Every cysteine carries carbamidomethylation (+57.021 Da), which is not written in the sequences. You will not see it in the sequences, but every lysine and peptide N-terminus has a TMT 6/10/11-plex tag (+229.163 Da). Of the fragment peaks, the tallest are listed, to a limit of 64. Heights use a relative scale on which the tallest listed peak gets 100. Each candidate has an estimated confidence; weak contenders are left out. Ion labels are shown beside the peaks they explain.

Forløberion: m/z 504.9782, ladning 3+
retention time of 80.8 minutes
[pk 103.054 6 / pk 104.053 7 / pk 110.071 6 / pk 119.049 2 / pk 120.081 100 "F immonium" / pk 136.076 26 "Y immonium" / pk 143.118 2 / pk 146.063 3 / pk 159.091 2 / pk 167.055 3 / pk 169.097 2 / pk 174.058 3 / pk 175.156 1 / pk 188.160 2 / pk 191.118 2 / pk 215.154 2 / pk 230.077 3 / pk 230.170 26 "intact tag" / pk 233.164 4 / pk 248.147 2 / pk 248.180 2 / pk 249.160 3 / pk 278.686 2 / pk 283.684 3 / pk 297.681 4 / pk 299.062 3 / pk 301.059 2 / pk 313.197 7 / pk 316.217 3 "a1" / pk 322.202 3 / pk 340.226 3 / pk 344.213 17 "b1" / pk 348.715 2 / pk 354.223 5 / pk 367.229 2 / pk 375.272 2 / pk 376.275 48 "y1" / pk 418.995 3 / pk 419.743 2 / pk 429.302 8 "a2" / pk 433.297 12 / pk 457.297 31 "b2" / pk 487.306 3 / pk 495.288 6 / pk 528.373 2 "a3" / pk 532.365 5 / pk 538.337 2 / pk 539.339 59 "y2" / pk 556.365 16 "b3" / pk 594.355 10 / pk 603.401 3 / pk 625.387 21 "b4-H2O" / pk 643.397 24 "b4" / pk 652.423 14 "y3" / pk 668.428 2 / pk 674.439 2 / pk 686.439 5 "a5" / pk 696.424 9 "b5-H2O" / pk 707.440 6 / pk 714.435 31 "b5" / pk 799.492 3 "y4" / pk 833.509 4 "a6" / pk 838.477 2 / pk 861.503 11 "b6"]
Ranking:
#1 NIVSAFLYK: very high
Modified residues: only the fixed ones
Chemical formula: C67[13C]8H119N13[15N]2O17
Calculated mass: 1511.9117 Da
Error: +0.7 ppm
Matched intensity: 75%
Bonds covered: 8 of 8
Measured neutral mass: 1511.913 Da
Order not shown by the fragments: none

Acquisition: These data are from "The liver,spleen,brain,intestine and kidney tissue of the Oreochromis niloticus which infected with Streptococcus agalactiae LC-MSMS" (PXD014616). Source species: Oreochromis niloticus niloticus. Conditions of this sample: fraction: 10. The sample was digested using trypsin. Data were collected with HCD fragmentation on Q Exactive.